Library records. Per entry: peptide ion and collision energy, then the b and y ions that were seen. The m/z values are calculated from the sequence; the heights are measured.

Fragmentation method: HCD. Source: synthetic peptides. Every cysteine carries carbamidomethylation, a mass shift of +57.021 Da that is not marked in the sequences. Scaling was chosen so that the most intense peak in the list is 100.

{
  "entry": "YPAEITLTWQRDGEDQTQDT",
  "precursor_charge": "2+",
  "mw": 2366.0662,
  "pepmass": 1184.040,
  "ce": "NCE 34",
  "MZ": [120.066, 261.123, 332.160, 363.151, 461.203, 464.199, 574.287, 675.335, 788.419, 1102.509, 1164.476, 1292.535, 1478.614, 1579.662, 1692.746, 1775.823, 1793.794, 1903.882, 1906.878],
  "rel_int": [11, 56, 47, 10, 100, 10, 32, 13, 8, 7, 20, 16, 44, 57, 31, 17, 44, 6, 12],
  "annotation": ["y1", "b2", "b3", "y3", "b4", "y4", "b5", "b6", "b7", "y19++", "y10", "y11", "y12", "y13", "y14", "b15", "y15", "b16", "y16"]
}

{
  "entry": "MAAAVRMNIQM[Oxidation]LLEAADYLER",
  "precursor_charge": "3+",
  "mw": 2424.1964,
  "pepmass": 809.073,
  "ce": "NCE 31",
  "MZ": [175.119, 203.085, 274.122, 304.162, 345.159, 417.246, 423.210, 444.228, 479.752, 543.781, 580.309, 600.329, 617.299, 673.841, 695.336, 766.373, 837.410, 845.412, 958.496, 966.453, 1041.030, 1076.548, 1079.537, 1086.555, 1112.067, 1147.585, 1192.621, 1233.590, 1339.656, 1346.674],
  "rel_int": [37, 26, 24, 9, 12, 6, 8, 4, 7, 36, 62, 10, 69, 12, 30, 51, 72, 25, 39, 100, 8, 4, 60, 28, 11, 7, 17, 14, 6, 7],
  "annotation": ["y1", "b2", "b3", "y2", "b4", "y3", "b8++", "b5", "b9++", "b10++", "y4", "b6", "b11++", "b12++", "y5", "y6", "y7", "b8", "b9", "y8", "y17++", "y18++", "y9", "b10", "y19++", "y20++", "y10", "b11", "y11", "b12"]
}

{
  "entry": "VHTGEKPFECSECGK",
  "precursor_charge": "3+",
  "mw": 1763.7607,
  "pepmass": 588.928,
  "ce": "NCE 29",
  "MZ": [147.113, 204.134, 237.135, 338.182, 364.165, 370.639, 448.735, 493.208, 513.256, 524.246, 557.221, 580.240, 593.271, 621.268, 652.341, 685.789, 701.309, 714.300, 740.270, 764.824, 809.835, 833.353, 869.313, 1016.381, 1113.434, 1241.529],
  "rel_int": [7, 7, 67, 8, 12, 1, 1, 2, 3, 2, 11, 12, 1, 10, 1, 2, 1, 20, 13, 100, 1, 5, 13, 6, 35, 2],
  "annotation": ["y1", "y2", "b2", "b3", "y3", "y6++", "b8++", "y4", "b9++", "b5", "y9++", "y5", "b10++", "y10++", "b6", "y11++", "b12++", "y12++", "y6", "y13++", "b14++", "y14++", "y7", "y8", "y9", "y10"]
}

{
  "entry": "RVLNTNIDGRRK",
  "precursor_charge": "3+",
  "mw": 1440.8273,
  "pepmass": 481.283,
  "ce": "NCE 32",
  "MZ": [147.113, 256.177, 258.672, 316.185, 369.261, 480.273, 483.304, 516.336, 584.352, 593.836, 631.363, 648.368, 698.394, 811.478, 926.505],
  "rel_int": [8, 5, 100, 42, 4, 4, 15, 4, 12, 8, 25, 6, 33, 8, 41],
  "annotation": ["y1", "b2", "y4++", "y5++", "b3", "y8++", "b4", "y4", "b5", "y10++", "y5", "b11++", "b6", "b7", "b8"]
}

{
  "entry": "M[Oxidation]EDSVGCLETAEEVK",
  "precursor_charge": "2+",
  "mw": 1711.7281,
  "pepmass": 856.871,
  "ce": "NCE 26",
  "MZ": [147.113, 246.181, 277.085, 375.224, 392.112, 479.144, 504.266, 575.304, 578.213, 635.234, 676.351, 718.832, 795.265, 805.394, 908.349, 918.478, 1037.391, 1078.509, 1135.530, 1138.439, 1209.476, 1234.598, 1321.630, 1338.519, 1436.657, 1467.561, 1566.630],
  "rel_int": [7, 9, 22, 7, 29, 18, 7, 9, 11, 4, 17, 1, 5, 19, 5, 15, 6, 16, 100, 1, 1, 17, 14, 2, 11, 1, 1],
  "annotation": ["y1", "y2", "b2", "y3", "b3", "b4", "y4", "y5", "b5", "b6", "y6", "y13++", "b7", "y7", "b8", "y8", "b9", "y9", "y10", "b10", "b11", "y11", "y12", "b12", "y13", "b13", "b14"]
}

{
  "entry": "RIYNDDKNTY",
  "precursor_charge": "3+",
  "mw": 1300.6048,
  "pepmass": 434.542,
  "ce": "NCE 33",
  "MZ": [182.081, 270.192, 283.129, 433.256, 453.227, 510.249, 525.267, 547.299, 640.294, 662.326, 777.353, 905.448],
  "rel_int": [100, 85, 7, 79, 8, 13, 16, 53, 12, 34, 73, 23],
  "annotation": ["y1", "b2", "y2", "b3", "b7++", "b8++", "y4", "b4", "y5", "b5", "b6", "b7"]
}

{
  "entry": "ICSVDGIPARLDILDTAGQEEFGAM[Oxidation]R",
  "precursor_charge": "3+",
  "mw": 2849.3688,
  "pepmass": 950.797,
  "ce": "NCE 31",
  "MZ": [175.119, 274.122, 361.154, 450.213, 575.249, 597.281, 632.271, 649.332, 726.324, 855.367, 1040.447, 1053.518, 1111.484, 1138.571, 1196.084, 1212.531, 1289.134, 1297.657, 1440.642],
  "rel_int": [31, 96, 34, 30, 11, 26, 6, 8, 31, 33, 67, 100, 24, 43, 34, 33, 28, 27, 10],
  "annotation": ["y1", "b2", "b3", "y4", "b5", "y5", "b6", "b12++", "y6", "y7", "y9", "y19++", "y10", "y21++", "y22++", "y11", "y24++", "b12", "y13"]
}

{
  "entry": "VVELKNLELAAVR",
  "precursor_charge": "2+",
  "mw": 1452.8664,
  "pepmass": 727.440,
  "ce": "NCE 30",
  "MZ": [175.119, 199.144, 274.187, 328.187, 342.208, 345.224, 416.262, 441.271, 507.309, 519.813, 529.346, 555.332, 563.851, 569.366, 628.372, 658.388, 677.906, 683.409, 771.472, 796.493, 885.515, 925.535, 1013.610, 1038.619, 1126.694, 1255.737],
  "rel_int": [12, 37, 3, 57, 3, 7, 10, 11, 19, 1, 15, 3, 29, 4, 30, 25, 23, 10, 25, 4, 100, 2, 52, 2, 19, 22],
  "annotation": ["y1", "b2", "y2", "b3", "b6++", "y3", "y4", "b4", "y9++", "b9++", "y5", "b10++", "y10++", "b5", "y11++", "y6", "y12++", "b6", "y7", "b7", "y8", "b8", "y9", "b9", "y10", "y11"]
}

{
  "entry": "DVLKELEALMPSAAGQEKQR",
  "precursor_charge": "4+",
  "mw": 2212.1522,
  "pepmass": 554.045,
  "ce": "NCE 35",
  "MZ": [175.119, 215.103, 216.140, 303.178, 328.187, 344.690, 357.856, 373.201, 401.536, 408.720, 414.229, 431.272, 444.238, 449.748, 456.282, 487.754, 506.290, 536.281, 560.315, 585.324, 601.801, 629.332, 658.343, 667.026, 688.374, 693.862, 698.408, 745.395, 758.383, 814.925, 816.432, 827.451, 879.446, 887.469, 898.488, 974.501, 1011.572, 1071.554, 1142.613, 1202.595],
  "rel_int": [3, 4, 1, 2, 1, 1, 26, 2, 2, 5, 1, 2, 10, 2, 1, 19, 1, 100, 2, 2, 11, 1, 1, 1, 1, 1, 2, 7, 1, 1, 5, 3, 1, 4, 9, 4, 5, 1, 1, 1],
  "annotation": ["y1", "b2", "y3++", "y2", "b3", "y5++", "y10+++", "y6++", "y11+++", "y7++", "b7++", "y3", "y8++", "b8++", "b4", "y9++", "b9++", "y10++", "y4", "b5", "y11++", "y17+++", "y12++", "y18+++", "y5", "y13++", "b6", "y6", "y14++", "y15++", "y7", "b7", "y16++", "y8", "b8", "y9", "b9", "y10", "b10", "y11"]
}

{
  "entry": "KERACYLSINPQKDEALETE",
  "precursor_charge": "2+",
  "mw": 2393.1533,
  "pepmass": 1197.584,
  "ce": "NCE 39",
  "MZ": [148.060, 249.108, 414.246, 485.283, 491.235, 580.278, 618.314, 645.314, 666.840, 808.377, 852.430, 916.952, 921.461, 934.436, 952.470, 1008.493, 1121.577, 1159.548, 1235.620, 1460.731],
  "rel_int": [13, 16, 15, 9, 2, 7, 18, 7, 8, 15, 16, 9, 29, 6, 3, 28, 33, 6, 100, 7],
  "annotation": ["y1", "y2", "b3", "b4", "y4", "y10++", "b10++", "b5", "b11++", "b6", "b14++", "b15++", "b7", "y8", "b16++", "b8", "b9", "y10", "b10", "b12"]
}

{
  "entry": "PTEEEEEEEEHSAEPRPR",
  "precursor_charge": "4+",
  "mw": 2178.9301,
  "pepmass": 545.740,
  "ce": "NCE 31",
  "MZ": [175.119, 199.108, 263.166, 272.172, 317.170, 328.150, 360.184, 363.206, 403.199, 406.722, 446.213, 457.193, 475.252, 489.227, 525.326, 532.241, 539.773, 575.255, 586.235, 604.294, 618.270, 661.284, 668.816, 684.757, 694.966, 715.278, 728.273, 733.337, 763.792, 797.858, 828.313, 844.321, 862.380, 926.901, 973.363, 1102.406],
  "rel_int": [2, 13, 100, 3, 3, 4, 3, 2, 2, 12, 4, 6, 19, 4, 3, 4, 13, 3, 7, 18, 6, 9, 18, 2, 15, 5, 2, 14, 3, 9, 12, 4, 12, 14, 2, 2],
  "annotation": ["y1", "b2", "y4++", "y2", "y8+++", "b3", "y9+++", "y6++", "y10+++", "y7++", "y11+++", "b4", "y8++", "y12+++", "y4", "y13+++", "y9++", "y14+++", "b5", "y10++", "y15+++", "y16+++", "y11++", "b11++", "y17+++", "b6", "b12++", "y12++", "b13++", "y13++", "b14++", "b7", "y14++", "y15++", "b8", "b9"]
}

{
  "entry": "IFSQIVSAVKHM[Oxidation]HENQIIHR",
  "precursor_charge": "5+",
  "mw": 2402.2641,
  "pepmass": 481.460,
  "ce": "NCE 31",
  "MZ": [175.119, 261.160, 312.178, 348.192, 425.262, 453.248, 455.249, 476.250, 486.918, 498.934, 519.940, 523.778, 538.346, 543.619, 572.630, 589.334, 597.296, 605.653, 643.348, 665.825, 715.044, 729.873, 779.407, 780.448, 814.926, 858.442, 907.976, 909.490, 1046.549, 1046.554],
  "rel_int": [31, 41, 20, 5, 45, 7, 10, 34, 7, 5, 11, 9, 18, 19, 100, 19, 11, 39, 13, 24, 6, 16, 11, 17, 5, 24, 10, 7, 4, 4],
  "annotation": ["y1", "b2", "y2", "b3", "y3", "b12+++", "y7++", "b4", "y11+++", "b13+++", "y12+++", "y8++", "y4", "y13+++", "y14+++", "b5", "y9++", "y15+++", "y16+++", "y10++", "y18+++", "y11++", "y12++", "y6", "y13++", "y14++", "y15++", "y7", "y8", "b18++"]
}

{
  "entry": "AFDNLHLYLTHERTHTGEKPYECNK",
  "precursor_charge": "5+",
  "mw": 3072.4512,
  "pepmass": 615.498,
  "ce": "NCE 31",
  "MZ": [131.081, 147.113, 219.113, 261.156, 334.140, 405.676, 421.186, 469.724, 550.229, 613.280, 629.292, 662.974, 698.326, 700.669, 713.292, 755.024, 792.718, 810.345, 838.405],
  "rel_int": [8, 29, 34, 7, 6, 82, 16, 16, 21, 10, 58, 13, 18, 22, 17, 40, 39, 100, 61],
  "annotation": ["y2++", "y1", "b2", "y2", "b3", "y6++", "y3", "y7++", "y4", "y10++", "y15+++", "y16+++", "b6", "y17+++", "y5", "y18+++", "y19+++", "y6", "y20+++"]
}

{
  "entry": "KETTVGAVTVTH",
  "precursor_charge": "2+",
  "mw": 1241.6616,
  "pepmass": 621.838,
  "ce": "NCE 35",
  "MZ": [156.077, 257.124, 258.145, 314.177, 356.193, 359.193, 444.245, 457.241, 460.240, 493.269, 556.309, 559.309, 616.330, 627.346, 684.367, 687.367, 783.436, 786.436, 884.484, 887.483, 985.531, 986.552, 1087.599, 1114.574],
  "rel_int": [100, 59, 11, 2, 10, 7, 1, 14, 4, 4, 5, 6, 2, 3, 18, 7, 9, 6, 6, 7, 9, 9, 3, 4],
  "annotation": ["y1", "y2", "b2", "y6++", "y3", "b3", "b9++", "y4", "b4", "y10++", "y5", "b5", "b6", "y6", "y7", "b7", "y8", "b8", "y9", "b9", "y10", "b10", "b11", "y11"]
}